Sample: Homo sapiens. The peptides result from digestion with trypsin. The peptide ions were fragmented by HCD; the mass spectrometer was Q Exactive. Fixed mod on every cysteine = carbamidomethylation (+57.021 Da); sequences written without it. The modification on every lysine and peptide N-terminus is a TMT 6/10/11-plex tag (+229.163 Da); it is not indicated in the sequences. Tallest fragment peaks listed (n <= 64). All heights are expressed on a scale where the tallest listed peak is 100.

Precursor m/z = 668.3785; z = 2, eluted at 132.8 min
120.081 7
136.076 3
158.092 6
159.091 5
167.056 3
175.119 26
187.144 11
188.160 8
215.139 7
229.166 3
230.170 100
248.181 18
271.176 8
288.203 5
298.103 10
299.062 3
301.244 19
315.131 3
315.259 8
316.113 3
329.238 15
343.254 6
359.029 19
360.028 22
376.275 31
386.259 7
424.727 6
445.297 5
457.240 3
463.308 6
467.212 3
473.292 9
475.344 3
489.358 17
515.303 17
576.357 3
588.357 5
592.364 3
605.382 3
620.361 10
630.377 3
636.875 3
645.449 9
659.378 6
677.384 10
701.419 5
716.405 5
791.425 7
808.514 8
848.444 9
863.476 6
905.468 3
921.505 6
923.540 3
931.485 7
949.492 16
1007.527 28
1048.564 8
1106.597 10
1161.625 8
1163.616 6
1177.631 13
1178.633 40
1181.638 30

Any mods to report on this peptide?
No, there is none to report.

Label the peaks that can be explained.
120.081: immonium F
158.092: y1-NH3
175.119: y1
230.170: cleaved tag
271.176: y2-NH3
288.203: y2
301.244: a1
329.238: b1
386.259: b2
445.297: a3
473.292: b3
592.364: a4
620.361: b4
659.378: y6
677.384: b5
716.405: y7
791.425: b6
848.444: b7
863.476: y8
921.505: a8
931.485: b8-H2O
949.492: b8
1007.527: y10
1048.564: b9

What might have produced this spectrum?
VGSFGNGTVLR [high]

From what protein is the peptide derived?
2'-5'-oligoadenylate synthase-like protein (OASL, Q15646), residues 67 to 77.

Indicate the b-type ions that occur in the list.
b1, b2, b3, b4, b5, b6, b7, b8 and b9.

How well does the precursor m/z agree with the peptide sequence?
The error is -6.4 ppm, given a calculated m/z of 668.3827.

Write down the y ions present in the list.
y1, y2, y6, y7, y8 and y10.